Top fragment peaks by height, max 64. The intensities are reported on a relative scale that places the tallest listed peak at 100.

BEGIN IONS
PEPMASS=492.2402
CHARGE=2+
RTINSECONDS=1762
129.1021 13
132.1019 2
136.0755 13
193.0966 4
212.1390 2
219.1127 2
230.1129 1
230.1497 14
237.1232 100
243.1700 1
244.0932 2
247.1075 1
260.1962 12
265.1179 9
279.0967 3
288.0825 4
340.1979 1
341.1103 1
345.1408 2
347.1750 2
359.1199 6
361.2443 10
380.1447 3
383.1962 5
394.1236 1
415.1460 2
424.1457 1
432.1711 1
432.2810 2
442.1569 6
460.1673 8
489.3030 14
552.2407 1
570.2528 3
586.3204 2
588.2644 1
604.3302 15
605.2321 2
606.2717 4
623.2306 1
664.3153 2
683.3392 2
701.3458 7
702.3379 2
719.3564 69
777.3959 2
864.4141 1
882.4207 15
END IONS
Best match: TYDDGATKL [99%]
Modifications: none
Mass error: +5.2 ppm
Intensity explained: 83%
Bonds covered: 8 of 8
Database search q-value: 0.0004
From protein: Protein FAM3C (FAM3C, Q92520)
Order taken from the database: none
Fragment matches: 237.1232 is a2, 719.3564 is y7, 604.3302 is y6, 882.4207 is y8, 489.3030 is y5, 230.1497 is internal TK, 136.0755 is immonium Y, 260.1962 is y2, 361.2443 is y3, 265.1179 is b2, 701.3458 is y7-H2O, 359.1199 is internal DDGA, 288.0825 is internal DDG, 380.1447 is b3, 279.0967 is internal YD, 212.1390 is internal TK-H2O, 432.2810 is y4, 586.3204 is y6-H2O, 345.1408 is internal DGAT, 132.1019 is y1, 244.0932 is internal DGA, 394.1236 is internal YDD, 247.1075 is b2-H2O, 243.1700 is y2-NH3, 864.4141 is y8-H2O, 623.2306 is b6, 230.1129 is internal GAT

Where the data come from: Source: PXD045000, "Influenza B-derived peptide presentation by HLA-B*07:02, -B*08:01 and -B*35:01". Sample source (organism): Homo sapiens. Protease digestion: not performed. Instrument = Q Exactive.